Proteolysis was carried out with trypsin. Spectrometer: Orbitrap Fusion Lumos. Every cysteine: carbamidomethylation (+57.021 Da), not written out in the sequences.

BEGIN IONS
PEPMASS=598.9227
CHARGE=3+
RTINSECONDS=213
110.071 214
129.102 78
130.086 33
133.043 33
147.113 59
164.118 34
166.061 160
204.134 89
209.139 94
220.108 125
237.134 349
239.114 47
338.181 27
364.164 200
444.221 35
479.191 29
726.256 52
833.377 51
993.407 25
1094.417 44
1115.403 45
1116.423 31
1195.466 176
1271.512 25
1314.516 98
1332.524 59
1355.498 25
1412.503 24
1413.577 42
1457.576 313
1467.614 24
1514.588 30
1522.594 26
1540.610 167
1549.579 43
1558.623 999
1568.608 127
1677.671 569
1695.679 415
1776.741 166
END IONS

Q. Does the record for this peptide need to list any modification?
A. No modifications to list.

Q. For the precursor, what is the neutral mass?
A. With 1.00728 as the proton mass, (m/z − 1.00728) × 3 = 1793.746 Da.

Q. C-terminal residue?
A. Lysine (K)

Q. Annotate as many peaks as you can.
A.
147.113 → y1+
204.134 → y2+
364.164 → y3+
479.191 → y4+
726.256 → y6+
1115.403 → y9+
1271.512 → y10+
1457.576 → y12+
1558.623 → y13+
1695.679 → y14+
237.134 → b2+
338.181 → b3+
129.102 → y1-H2O+
130.086 → y1-NH3+
1540.610 → y13-H2O+
1677.671 → y14-H2O+
1413.577 → b12-H2O+
209.139 → a2+
239.114 → internal HT
444.221 → internal TGER
110.071 → imm H
133.043 → imm C(cam)

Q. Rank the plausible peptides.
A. VHTGERPYECSDCGK (99%)

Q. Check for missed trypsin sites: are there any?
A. No, none.

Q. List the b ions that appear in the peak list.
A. b2 and b3.

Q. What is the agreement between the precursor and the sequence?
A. Theory gives m/z 598.9226; the error is then +0.1 ppm.

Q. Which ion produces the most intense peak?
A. The m/z 1558.623 peak is y13+, meaning the last 13 residues (TGERPYECSDCGK), charge 1+.